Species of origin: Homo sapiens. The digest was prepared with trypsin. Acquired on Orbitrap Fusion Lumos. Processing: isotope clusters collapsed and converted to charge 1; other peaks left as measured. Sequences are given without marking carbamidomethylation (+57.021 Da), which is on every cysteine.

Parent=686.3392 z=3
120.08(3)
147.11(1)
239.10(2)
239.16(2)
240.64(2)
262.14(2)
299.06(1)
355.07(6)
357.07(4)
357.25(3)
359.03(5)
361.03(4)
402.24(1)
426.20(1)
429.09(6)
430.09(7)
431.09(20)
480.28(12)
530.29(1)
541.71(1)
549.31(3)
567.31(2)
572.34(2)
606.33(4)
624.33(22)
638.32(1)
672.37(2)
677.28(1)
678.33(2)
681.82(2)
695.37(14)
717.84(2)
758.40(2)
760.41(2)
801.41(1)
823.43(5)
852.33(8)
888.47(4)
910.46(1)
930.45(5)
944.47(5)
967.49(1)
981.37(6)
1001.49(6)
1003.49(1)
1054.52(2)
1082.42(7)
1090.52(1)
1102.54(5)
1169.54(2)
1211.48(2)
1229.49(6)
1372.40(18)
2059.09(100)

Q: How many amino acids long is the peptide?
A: A total of 22 residues.

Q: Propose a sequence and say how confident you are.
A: GLVHAAGPGQDSGSQAGSPPTR(+10.01)
Chance of being right: 99%

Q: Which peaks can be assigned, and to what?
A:
240.64	y4²⁺
480.28	y4
549.31	b6
567.31	y5
606.33	b7
624.33	y6
681.82	b15²⁺
695.37	y7
760.41	b9
823.43	y8
888.47	b10
910.46	y9
967.49	y10
1003.49	b11
1054.52	y11
1090.52	b12
1169.54	y12